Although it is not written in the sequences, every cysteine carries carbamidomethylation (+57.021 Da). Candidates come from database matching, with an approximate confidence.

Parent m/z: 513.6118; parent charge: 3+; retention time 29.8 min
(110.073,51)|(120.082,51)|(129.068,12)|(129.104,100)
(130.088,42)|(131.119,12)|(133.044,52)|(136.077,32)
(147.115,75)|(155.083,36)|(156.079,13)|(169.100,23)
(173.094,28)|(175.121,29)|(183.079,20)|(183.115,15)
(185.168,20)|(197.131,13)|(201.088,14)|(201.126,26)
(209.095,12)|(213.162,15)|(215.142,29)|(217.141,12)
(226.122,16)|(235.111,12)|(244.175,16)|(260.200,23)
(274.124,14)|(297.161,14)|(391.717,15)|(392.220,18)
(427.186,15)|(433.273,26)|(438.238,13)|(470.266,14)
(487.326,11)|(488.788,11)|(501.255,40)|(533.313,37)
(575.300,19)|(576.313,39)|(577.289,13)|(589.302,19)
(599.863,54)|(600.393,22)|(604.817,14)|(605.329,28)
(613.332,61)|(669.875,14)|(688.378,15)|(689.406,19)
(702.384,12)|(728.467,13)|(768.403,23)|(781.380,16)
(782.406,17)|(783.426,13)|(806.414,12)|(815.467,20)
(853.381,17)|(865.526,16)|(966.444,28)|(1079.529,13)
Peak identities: 147.115 is y1 +K; 260.200 is y2 +I; 487.326 is y4 +NL; 728.467 is y6 +QI; 865.526 is y7 +H; 433.273 is y7++; 533.313 is y9++ +AE; 613.332 is y10++ +C; 669.875 is y11++ +L; 201.088 is b2 +EA; 129.104 is y1-H2O; 130.088 is y1-NH3; 488.788 is y8-H2O++; 604.817 is y10-NH3++; 183.079 is b2-H2O; 173.094 is a2; 110.073 is H immonium; 133.044 is C(cam) immonium
Call: EALCAEHQINLIK
Probability: 99%
Modifications: only the fixed ones
Elemental formula: C66H111N19O21S
Calculated mass: 1537.7923 Da
Backbone bonds with an ion: 8 of 12
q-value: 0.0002
Species: Homo sapiens
Neutral mass: 1537.814 Da

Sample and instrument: The sample originates from Homo sapiens. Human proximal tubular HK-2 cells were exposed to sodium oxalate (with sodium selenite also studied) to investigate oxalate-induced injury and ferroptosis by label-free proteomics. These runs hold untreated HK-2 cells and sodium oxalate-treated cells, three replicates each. The sample: strain: HK-2; material: cells. Digestion: trypsin. Data were collected with HCD fragmentation on Q Exactive.